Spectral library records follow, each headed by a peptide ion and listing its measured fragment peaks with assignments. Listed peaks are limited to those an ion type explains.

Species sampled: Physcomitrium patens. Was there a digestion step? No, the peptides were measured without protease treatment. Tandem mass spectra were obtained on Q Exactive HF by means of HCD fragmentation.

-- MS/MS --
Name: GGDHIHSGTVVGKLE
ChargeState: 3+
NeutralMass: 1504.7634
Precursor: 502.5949
Peak m/z | RelativeIntensity | annotation
130.0499 | 7 | y1-H2O
148.0605 | 28 | y1
173.1285 | 10 | int(TV-CO)
186.1238 | 61 | int(GK)
201.1234 | 8 | int(TV)
251.1505 | 7 | int(HI)
261.1448 | 40 | y2
273.1688 | 11 | y5²⁺
285.1924 | 27 | int(VGK)
299.2080 | 10 | int(GKL)
309.1435 | 34 | b6²⁺
339.1414 | 9 | a4
343.6545 | 7 | b7-H2O²⁺
352.6595 | 26 | b7²⁺
367.1366 | 15 | b4
372.1651 | 21 | b8-H2O²⁺
381.1703 | 35 | b8²⁺
384.2610 | 6 | int(VVGK)
389.2400 | 12 | y3
398.2765 | 33 | int(VGKL)
422.6889 | 74 | b9-H2O²⁺
431.6942 | 72 | b9²⁺
436.2481 | 6 | y9-H2O²⁺
446.2614 | 74 | y4
452.2254 | 10 | a5
472.2231 | 42 | b10-H2O²⁺
480.2206 | 23 | b5
481.2274 | 38 | b10²⁺
496.5921 | 66 | prec-H2O³⁺
521.7578 | 6 | b11-H2O²⁺
530.7623 | 12 | b11²⁺
545.3298 | 100 | y5
550.2687 | 6 | b12-H2O²⁺
559.2738 | 9 | b12²⁺
589.2847 | 11 | a6
617.2794 | 35 | b6
623.3233 | 6 | b13²⁺
630.3466 | 11 | y12-NH3²⁺
644.3978 | 31 | y6
679.8618 | 8 | b14²⁺
704.3116 | 7 | b7
745.4459 | 8 | y7
761.3322 | 10 | b8
802.4669 | 8 | y8
844.3688 | 26 | b9-H2O
862.3797 | 27 | b9
889.4982 | 9 | y9
943.4360 | 15 | b10-H2O
961.4477 | 19 | b10
1042.5066 | 7 | b11-H2O
1060.5161 | 12 | b11
1117.5383 | 9 | b12
Chance of being right: 99%

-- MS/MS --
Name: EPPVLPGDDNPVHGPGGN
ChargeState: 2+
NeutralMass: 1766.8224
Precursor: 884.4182
Peak m/z | RelativeIntensity | annotation
169.1337 | 20 | int(PV-CO)
197.1287 | 9 | int(PV)
199.1080 | 6 | a2
209.0924 | 2 | b2-H2O
227.1030 | 3 | b2
294.1820 | 1 | int(PPV)
306.1455 | 5 | b3-H2O
310.2132 | 5 | int(PVL)
324.1562 | 1 | b3
344.1571 | 2 | y4
401.1791 | 5 | y5
405.2144 | 30 | b4-H2O
407.2662 | 2 | int(PPVL)
423.2251 | 3 | b4
499.1799 | 2 | int(PGDDN)
508.3141 | 3 | a5
518.2990 | 6 | b5-H2O
536.3095 | 14 | b5
538.2385 | 8 | y6
608.2593 | 1 | y13-NH3²⁺
616.7698 | 11 | y13²⁺
673.3120 | 6 | y14²⁺
734.3604 | 5 | y8
771.3732 | 3 | y16²⁺
811.3859 | 1 | y17-NH3²⁺
819.8994 | 6 | y17²⁺
848.4029 | 4 | y9
963.4305 | 4 | y10
1078.4574 | 1 | y11
1135.4788 | 5 | y12
1214.5217 | 3 | y13-H2O
1215.5062 | 14 | y13-NH3
1232.5314 | 100 | y13
1328.5953 | 1 | y14-NH3
1345.6152 | 10 | y14
1367.6593 | 1 | b13
1444.6819 | 1 | y15
1524.7119 | 1 | y16-NH3
1541.7366 | 9 | y16
Chance of being right: 99%

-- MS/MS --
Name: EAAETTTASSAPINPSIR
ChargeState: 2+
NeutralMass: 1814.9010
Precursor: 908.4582
Peak m/z | RelativeIntensity | annotation
173.0923 | 3 | a2
175.1190 | 6 | y1
185.0921 | 3 | int(PS)
201.0870 | 16 | b2
213.0870 | 4 | int(ET-H2O)
231.0980 | 3 | int(ET)
254.1138 | 5 | b3-H2O
272.1244 | 9 | b3
284.1245 | 5 | int(AET-H2O)
302.1348 | 9 | int(AET)
373.1721 | 9 | a4
383.1566 | 3 | b4-H2O
401.1672 | 8 | b4
472.2883 | 42 | y4
474.2199 | 3 | a5
484.2047 | 11 | b5-H2O
502.2149 | 8 | b5
585.2525 | 9 | b6-H2O
586.3320 | 12 | y5
603.2645 | 4 | b6
686.3003 | 8 | b7-H2O
704.3104 | 3 | b7
757.3366 | 9 | b8-H2O
775.3479 | 6 | b8
796.4683 | 100 | y7
844.3679 | 6 | b9-H2O
862.3797 | 2 | b9
867.5052 | 37 | y8
899.9476 | 2 | prec-NH3²⁺
931.4006 | 3 | b10-H2O
954.5367 | 41 | y9
1002.4377 | 5 | b11-H2O
1020.4484 | 2 | b11
1024.5502 | 2 | y10-NH3
1041.5682 | 86 | y10
1094.5958 | 2 | y11-H2O
1112.6055 | 51 | y11
1195.6428 | 2 | y12-H2O
1213.6532 | 46 | y12
1296.6857 | 3 | y13-H2O
1314.7004 | 33 | y13
1415.7476 | 25 | y14
1544.7839 | 3 | y15
Chance of being right: 99%

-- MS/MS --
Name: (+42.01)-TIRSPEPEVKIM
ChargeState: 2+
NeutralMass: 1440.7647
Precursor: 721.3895
Peak m/z | RelativeIntensity | annotation
144.0655 | 1 | b1
150.0582 | 1 | y1
199.1076 | 2 | int(PE-CO)
227.1026 | 6 | int(PE)
228.1707 | 12 | int(VK)
242.1863 | 2 | int(KI)
263.1424 | 7 | y2
326.1717 | 3 | int(PEV)
341.2553 | 2 | int(VKI)
357.2242 | 3 | int(IRS)
391.2379 | 13 | y3
412.2191 | 2 | b7²⁺
413.2510 | 3 | b3
454.2668 | 6 | int(PEVK)
476.7407 | 4 | b8²⁺
490.3064 | 5 | y4
500.2837 | 3 | b4
526.2751 | 4 | b9²⁺
567.3521 | 3 | int(PEVKI)
590.3216 | 2 | b10²⁺
637.8596 | 17 | b11-H2O²⁺
646.8650 | 63 | b11²⁺
698.3845 | 2 | y6-H2O
712.3847 | 4 | prec-H2O²⁺
712.8839 | 5 | prec-H2O²⁺+i
716.4013 | 6 | y6
726.3784 | 41 | b6
823.4289 | 2 | b7
924.4816 | 4 | y8-H2O
934.4625 | 1 | b8-H2O
952.4736 | 61 | b8
1023.5472 | 10 | a9
1029.5294 | 2 | y9
1033.5341 | 3 | b9-H2O
1051.5421 | 100 | b9
1179.6361 | 24 | b10
Chance of being right: 99%